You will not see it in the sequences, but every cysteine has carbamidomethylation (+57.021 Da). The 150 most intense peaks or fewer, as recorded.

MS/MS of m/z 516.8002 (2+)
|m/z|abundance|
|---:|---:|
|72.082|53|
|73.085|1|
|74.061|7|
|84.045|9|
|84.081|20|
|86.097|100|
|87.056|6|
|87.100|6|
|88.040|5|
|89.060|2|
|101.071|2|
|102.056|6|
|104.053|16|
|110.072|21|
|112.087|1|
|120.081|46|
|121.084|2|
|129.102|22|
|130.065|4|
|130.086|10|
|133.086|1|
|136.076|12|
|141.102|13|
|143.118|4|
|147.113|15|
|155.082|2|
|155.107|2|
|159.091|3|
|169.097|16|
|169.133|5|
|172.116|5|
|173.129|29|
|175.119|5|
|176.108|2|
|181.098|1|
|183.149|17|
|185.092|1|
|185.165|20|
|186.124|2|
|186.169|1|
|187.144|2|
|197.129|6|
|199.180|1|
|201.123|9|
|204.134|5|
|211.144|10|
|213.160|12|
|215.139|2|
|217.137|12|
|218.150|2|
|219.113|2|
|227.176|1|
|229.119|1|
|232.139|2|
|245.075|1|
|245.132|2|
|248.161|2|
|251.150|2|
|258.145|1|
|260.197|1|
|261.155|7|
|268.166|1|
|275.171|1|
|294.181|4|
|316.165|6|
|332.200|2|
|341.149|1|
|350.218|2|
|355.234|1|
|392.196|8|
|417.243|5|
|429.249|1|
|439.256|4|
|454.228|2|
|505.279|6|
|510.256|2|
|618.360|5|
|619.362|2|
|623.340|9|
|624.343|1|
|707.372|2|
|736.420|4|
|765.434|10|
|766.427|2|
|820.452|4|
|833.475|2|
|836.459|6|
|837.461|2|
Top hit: VPAFLIMGGK (99%)
Modified residues: none; Chemical formula: C49H81N11O11S; Calculated monoisotopic mass: 1031.5838 Da; Backbone bonds with an ion: 8 of 9; Source protein: AB hydrolase-1 domain-containing protein (LOC100790275, I1M0D1); Residues the ladder does not order: V1-P2
Annotation: 72.08 immonium V; 73.09 immonium V iso1; 84.08 immonium K-NH3; 86.10 immonium L/I; 87.10 immonium L/I iso1; 104.05 immonium M; 120.08 immonium F; 121.08 immonium F iso1; 129.10 y1-H2O; 130.09 y1-NH3; 141.10 internal-PA-CO; 147.11 y1; 169.10 internal-PA; 169.13 a2; 186.12 y2-H2O; 197.13 b2; 199.18 internal-LI-CO; 204.13 y2; 217.14 internal-IM-CO; 219.11 internal-AF; 227.18 internal-LI; 245.13 internal-IM; 261.16 y3; 268.17 b3; 316.17 internal-PAF; 332.20 internal-AFL; 392.20 y4; 429.25 internal-PAFL; 505.28 y5; 618.36 y6; 619.36 y6 iso1; 765.43 y7

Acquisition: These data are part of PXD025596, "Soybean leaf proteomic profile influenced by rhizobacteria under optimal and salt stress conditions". Sample origin: Glycine max. Soybean seeds were inoculated with the rhizobacteria Rhizobium sp. SL42, Hydrogenophaga sp. SL48, or both, with or without Bradyrhizobium japonicum, and grown under optimal or 150 mM NaCl conditions. Leaf proteomes were compared between inoculated and control plants to study growth promotion and salt stress responses. Conditions of this sample: material: leaf; setting: growth chamber, vermiculite; time: 28 days after planting. For digestion, trypsin was used. The data come from Q Exactive HF.